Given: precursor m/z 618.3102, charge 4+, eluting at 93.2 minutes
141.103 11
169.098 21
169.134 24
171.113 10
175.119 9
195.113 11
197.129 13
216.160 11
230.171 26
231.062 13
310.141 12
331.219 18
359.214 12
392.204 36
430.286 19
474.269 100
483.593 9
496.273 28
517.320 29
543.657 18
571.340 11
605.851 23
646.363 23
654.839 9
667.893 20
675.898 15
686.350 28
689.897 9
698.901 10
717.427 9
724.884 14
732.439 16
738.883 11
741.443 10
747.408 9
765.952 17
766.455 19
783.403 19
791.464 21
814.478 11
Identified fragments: 175.119: y1 | 474.269: y4 | 686.350: y6 | 783.403: y7 | 392.204: y7^2 | 359.214: b1 | 496.273: b2 | 791.464: b5-98 | 571.340: b8-98^2 | 654.839: b9-98^2 | 738.883: b11-98^2 | 331.219: a1 | 141.103: int(PA-28) | 169.098: int(PA) | 195.113: int(PP) | 310.141: int(PPD) | 230.171: cleaved tag
Best match: [TMT6plex]-EHLLS[Phospho]PPRS[Phospho]PALPPDPTTR 99%
PTMs: a TMT 6/10/11-plex tag on the N-terminus, phosphorylation on S5 and phosphorylation on S9; Precursor error: +3.9 ppm; Explained intensity: 52%; Backbone bonds with an ion: 6 of 18; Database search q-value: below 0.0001; Source protein: Protein shisa-7 (Shisa7, Q8C3Q5); Protein positions: 447-465; Organism: Mus musculus; Residues whose order the peaks leave open: L3-L12, P14-D15, P16-T18

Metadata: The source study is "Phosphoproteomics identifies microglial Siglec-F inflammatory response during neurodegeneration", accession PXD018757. This sample is of Mus musculus origin. Phosphoproteomics of mouse models of neurodegeneration (CK-p25, 5XFAD, Tau P301S) in hippocampus and cortex, compared with wild-type or control mice. TMT-multiplexed peptides were enriched for phosphotyrosine, MAPK/CDK substrate motifs or global phosphopeptides. Sample details: method: TMT labelled, phosphopeptide enrichment, LC-MS/MS. Proteins were subjected to digestion with trypsin. The fragmentation method was HCD.